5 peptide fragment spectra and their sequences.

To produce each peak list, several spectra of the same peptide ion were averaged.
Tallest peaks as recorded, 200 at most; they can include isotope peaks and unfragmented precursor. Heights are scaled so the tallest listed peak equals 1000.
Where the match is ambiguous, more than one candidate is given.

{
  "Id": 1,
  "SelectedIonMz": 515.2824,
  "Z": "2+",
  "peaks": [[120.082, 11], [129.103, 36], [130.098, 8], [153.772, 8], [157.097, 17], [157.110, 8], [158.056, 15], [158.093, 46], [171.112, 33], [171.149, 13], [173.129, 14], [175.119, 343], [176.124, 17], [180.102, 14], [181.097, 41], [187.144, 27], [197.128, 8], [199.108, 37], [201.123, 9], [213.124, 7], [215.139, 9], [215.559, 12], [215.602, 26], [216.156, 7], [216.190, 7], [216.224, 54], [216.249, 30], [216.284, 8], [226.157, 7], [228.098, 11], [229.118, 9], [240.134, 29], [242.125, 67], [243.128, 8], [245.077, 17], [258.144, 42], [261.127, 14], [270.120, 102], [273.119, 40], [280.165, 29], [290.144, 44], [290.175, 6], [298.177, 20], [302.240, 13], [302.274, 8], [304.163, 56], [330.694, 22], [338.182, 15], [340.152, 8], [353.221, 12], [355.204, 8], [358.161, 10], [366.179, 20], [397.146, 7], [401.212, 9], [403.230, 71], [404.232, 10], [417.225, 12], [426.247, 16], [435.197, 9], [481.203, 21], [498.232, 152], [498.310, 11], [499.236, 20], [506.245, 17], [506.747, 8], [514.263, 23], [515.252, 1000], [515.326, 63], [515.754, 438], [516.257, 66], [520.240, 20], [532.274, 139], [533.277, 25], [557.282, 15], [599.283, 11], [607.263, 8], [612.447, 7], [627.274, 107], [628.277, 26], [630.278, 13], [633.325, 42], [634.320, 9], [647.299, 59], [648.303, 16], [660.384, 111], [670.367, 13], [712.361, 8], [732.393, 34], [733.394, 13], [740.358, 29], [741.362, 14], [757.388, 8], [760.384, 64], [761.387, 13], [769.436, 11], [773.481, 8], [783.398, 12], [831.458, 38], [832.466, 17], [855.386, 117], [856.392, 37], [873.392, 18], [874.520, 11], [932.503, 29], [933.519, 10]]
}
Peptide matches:
- PTVVLTDER (almost certain)
Mods: none
Fragment assignments: 157.110 y1-H2O, 158.093 y1-NH3, 171.112 a2, 175.119 y1, 176.124 y1 13C, 181.097 b2-H2O, 199.108 b2, 280.165 b3-H2O, 298.177 b3, 304.163 y2, 520.240 y4, 633.325 y5, 634.320 y5 13C, 732.393 y6, 733.394 y6 13C, 831.458 y7, 832.466 y7 13C, 932.503 y8, 933.519 y8 13C

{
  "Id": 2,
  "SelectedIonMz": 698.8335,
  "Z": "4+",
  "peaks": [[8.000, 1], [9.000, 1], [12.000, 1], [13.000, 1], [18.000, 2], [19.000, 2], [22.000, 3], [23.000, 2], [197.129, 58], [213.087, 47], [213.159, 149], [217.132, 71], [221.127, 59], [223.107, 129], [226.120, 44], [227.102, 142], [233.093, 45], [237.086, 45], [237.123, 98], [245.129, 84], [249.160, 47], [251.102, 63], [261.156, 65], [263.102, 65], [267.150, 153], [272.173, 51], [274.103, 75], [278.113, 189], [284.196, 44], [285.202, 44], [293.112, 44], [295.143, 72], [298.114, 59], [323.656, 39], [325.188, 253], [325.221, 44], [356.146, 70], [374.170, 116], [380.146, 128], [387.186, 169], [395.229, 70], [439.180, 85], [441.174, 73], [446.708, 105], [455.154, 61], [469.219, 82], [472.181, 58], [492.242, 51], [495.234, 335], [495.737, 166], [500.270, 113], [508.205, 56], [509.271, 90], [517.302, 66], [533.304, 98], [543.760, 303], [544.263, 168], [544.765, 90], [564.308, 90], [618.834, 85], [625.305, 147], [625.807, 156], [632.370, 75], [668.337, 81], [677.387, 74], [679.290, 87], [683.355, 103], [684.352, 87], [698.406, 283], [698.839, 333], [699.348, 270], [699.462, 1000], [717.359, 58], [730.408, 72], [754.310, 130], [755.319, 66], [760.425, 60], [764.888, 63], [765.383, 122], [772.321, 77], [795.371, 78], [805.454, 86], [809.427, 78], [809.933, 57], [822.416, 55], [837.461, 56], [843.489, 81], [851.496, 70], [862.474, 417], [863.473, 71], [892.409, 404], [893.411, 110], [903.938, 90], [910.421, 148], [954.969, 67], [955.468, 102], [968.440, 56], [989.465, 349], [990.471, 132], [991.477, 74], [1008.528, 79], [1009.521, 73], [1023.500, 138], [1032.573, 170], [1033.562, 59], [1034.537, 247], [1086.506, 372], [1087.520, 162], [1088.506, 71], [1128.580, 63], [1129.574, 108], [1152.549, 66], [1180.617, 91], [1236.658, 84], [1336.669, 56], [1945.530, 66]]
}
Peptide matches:
- QNGDGVGGSITYDYEGFGIGGAISSSKR (highly likely)
Mods: none; Protein: Outer membrane porin C (ompC, P06996)
Fragment assignments: 285.202 y2-H2O, 455.154 b5-NH3, 472.181 b5, 564.308 y5, 618.834 y13++, 677.387 y6, 683.355 y14++, 698.839 parent++++, 730.408 y7-H2O, 754.310 b9-H2O, 755.319 b9-H2O 13C, 764.888 y15++, 772.321 b9, 805.454 y8, 822.416 y16++, 862.474 y9, 863.473 y9 13C, 903.938 y17++, 968.440 b11-H2O, 1032.573 y11, 1033.562 y11 13C, 1152.549 y23-NH3++, 1236.658 y13

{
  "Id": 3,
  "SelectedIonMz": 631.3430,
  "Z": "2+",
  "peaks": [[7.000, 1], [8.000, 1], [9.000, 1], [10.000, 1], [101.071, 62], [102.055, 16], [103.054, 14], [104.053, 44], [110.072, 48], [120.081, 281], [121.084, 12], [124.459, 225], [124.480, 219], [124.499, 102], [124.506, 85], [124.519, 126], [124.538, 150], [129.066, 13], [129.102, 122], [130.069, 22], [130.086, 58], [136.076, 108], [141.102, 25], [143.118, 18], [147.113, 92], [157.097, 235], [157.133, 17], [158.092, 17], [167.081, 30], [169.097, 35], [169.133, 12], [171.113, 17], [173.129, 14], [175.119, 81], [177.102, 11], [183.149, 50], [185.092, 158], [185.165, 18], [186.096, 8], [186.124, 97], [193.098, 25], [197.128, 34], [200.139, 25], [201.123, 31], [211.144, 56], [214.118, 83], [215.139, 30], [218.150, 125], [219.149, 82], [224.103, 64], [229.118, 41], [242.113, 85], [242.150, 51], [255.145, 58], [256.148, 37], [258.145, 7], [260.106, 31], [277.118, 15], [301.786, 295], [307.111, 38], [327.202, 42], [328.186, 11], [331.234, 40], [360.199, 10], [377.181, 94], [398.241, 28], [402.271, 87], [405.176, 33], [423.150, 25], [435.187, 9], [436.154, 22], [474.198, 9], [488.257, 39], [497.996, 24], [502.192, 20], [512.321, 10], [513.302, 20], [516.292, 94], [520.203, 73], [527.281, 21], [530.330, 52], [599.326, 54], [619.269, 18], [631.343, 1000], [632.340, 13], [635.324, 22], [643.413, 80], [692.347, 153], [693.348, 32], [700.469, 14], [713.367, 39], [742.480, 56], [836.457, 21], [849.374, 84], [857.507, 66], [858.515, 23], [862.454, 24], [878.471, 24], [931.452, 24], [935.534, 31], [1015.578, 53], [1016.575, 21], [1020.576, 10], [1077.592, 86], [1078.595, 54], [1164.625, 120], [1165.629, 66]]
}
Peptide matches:
- PSGYDVLQALAK (almost certain)
Mods: none; Protein: Propionate catabolism operon regulatory protein (prpR, P77743)
Fragment assignments: 101.071 Imm-Q, 129.102 y1-H2O, 130.086 y1-NH3, 136.076 Imm-Y, 147.113 y1, 157.097 a2, 167.081 b2-H2O, 185.092 b2, 186.096 b2 13C, 200.139 y2-H2O, 201.123 y2-NH3, 214.118 a3, 218.150 y2, 224.103 b3-H2O, 242.113 b3, 328.186 internal DVL, 331.234 y3, 377.181 a4, 402.271 y4, 405.176 b4, 423.150 internal SGYD, 435.187 internal GYDV, 502.192 b5-H2O, 513.302 y5-NH3, 520.203 b5, 530.330 y5, 619.269 b6, 631.343 parent++, 643.413 y6, 742.480 y7, 857.507 y8, 858.515 y8 13C, 931.452 b9, 1020.576 y9, 1077.592 y10, 1078.595 y10 13C, 1164.625 y11, 1165.629 y11 13C

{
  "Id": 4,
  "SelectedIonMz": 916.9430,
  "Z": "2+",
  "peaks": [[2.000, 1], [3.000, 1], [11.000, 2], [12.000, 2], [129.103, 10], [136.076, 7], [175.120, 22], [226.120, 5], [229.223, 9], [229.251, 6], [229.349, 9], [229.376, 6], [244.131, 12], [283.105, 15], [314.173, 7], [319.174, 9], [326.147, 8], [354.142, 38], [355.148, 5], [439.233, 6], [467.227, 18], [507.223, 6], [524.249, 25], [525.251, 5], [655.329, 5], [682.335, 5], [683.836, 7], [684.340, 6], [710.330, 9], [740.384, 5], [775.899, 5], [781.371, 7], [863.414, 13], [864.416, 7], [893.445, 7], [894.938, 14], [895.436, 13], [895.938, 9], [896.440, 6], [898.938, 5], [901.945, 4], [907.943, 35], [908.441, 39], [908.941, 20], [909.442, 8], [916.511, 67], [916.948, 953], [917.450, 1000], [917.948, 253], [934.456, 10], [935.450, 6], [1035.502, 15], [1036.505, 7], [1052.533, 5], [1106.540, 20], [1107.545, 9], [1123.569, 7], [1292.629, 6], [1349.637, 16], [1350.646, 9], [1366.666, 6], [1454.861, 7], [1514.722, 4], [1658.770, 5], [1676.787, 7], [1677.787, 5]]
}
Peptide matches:
- Q[-17.0265]GNALGWATAGGSGFRGSR (highly likely)
Mods: cyclisation to pyroglutamate on Q1; Protein: Small ribosomal subunit protein uS11 (rpsK, P0A7R9)
Fragment assignments: 175.120 y1, 226.120 internal ATA-H2O, 244.131 internal ATA, 283.105 b3, 319.174 y3, 326.147 a4, 354.142 b4, 355.148 b4 13C, 439.233 a5, 467.227 b5, 507.223 b6-NH3, 524.249 b6, 525.251 b6 13C, 655.329 y13++, 682.335 a7, 683.836 y14++, 684.340 y14++ 13C, 710.330 b7, 740.384 y15++, 775.899 y16++, 781.371 b8, 863.414 y9-NH3, 864.416 y9-NH3 13C, 907.943 parent-H2O++, 908.441 parent-H2O++ 13C, 908.941 parent-H2O++ 13C2, 909.442 parent-H2O++ 13C3, 916.948 parent++, 917.450 parent++ 13C, 917.948 parent++ 13C2, 934.456 y10-NH3, 935.450 y10-NH3 13C, 1035.502 y11-NH3, 1036.505 y11-NH3 13C, 1052.533 y11, 1106.540 y12-NH3, 1107.545 y12-NH3 13C, 1123.569 y12, 1292.629 y13-NH3, 1349.637 y14-NH3, 1350.646 y14-NH3 13C, 1366.666 y14, 1514.722 b16, 1658.770 b18

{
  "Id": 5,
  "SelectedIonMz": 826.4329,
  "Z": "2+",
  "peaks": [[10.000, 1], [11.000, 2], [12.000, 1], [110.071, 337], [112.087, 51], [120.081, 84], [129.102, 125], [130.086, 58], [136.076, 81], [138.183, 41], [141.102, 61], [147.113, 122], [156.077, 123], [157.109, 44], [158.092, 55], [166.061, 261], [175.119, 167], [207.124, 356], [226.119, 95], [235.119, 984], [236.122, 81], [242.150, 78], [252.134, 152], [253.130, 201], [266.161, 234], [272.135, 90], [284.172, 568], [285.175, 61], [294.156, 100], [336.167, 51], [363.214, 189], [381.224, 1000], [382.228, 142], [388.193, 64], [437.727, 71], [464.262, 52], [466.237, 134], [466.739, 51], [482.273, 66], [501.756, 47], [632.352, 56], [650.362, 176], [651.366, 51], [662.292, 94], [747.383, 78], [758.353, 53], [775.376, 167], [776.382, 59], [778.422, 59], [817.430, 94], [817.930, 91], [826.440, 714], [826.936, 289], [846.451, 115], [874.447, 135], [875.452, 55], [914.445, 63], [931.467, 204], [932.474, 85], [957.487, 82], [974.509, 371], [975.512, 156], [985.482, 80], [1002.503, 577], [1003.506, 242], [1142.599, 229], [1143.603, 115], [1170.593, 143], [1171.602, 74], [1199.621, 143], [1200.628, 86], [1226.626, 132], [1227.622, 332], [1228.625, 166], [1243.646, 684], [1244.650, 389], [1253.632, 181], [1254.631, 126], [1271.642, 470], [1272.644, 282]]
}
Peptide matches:
- RDGTMTLVGAPATPHK (almost certain)
Mods: none; Protein: Aldehyde reductase YahK (yahK, P75691)
Fragment assignments: 110.071 Imm-H, 112.087 Imm-R-NH3, 129.102 y1-H2O, 130.086 y1-NH3, 147.113 y1, 207.124 internal PH-CO, 226.119 internal GAP, 235.119 internal PH, 236.122 internal PH 13C, 266.161 y2-H2O, 272.135 b2, 284.172 y2, 285.175 y2 13C, 336.167 internal TPH, 363.214 y3-H2O, 381.224 y3, 382.228 y3 13C, 437.727 b8++, 464.262 y4-H2O, 466.237 b9++, 466.739 b9++ 13C, 482.273 y4, 501.756 b10++, 632.352 y6-H2O, 650.362 y6, 651.366 y6 13C, 662.292 b6, 747.383 a7, 758.353 b7-NH3, 775.376 b7, 776.382 b7 13C, 778.422 y8, 817.430 parent-H2O++, 817.930 parent-H2O++ 13C, 826.440 parent++, 826.936 parent++ 13C, 846.451 a8, 874.447 b8, 875.452 b8 13C, 914.445 b9-NH3, 931.467 b9, 932.474 b9 13C, 974.509 a10, 975.512 a10 13C, 985.482 b10-NH3, 1002.503 b10, 1003.506 b10 13C, 1142.599 a12, 1143.603 a12 13C, 1170.593 b12, 1171.602 b12 13C, 1243.646 a13, 1244.650 a13 13C, 1253.632 b13-H2O, 1254.631 b13-H2O 13C, 1271.642 b13, 1272.644 b13 13C

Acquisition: Organism of origin: Escherichia coli. Fragmentation | HCD.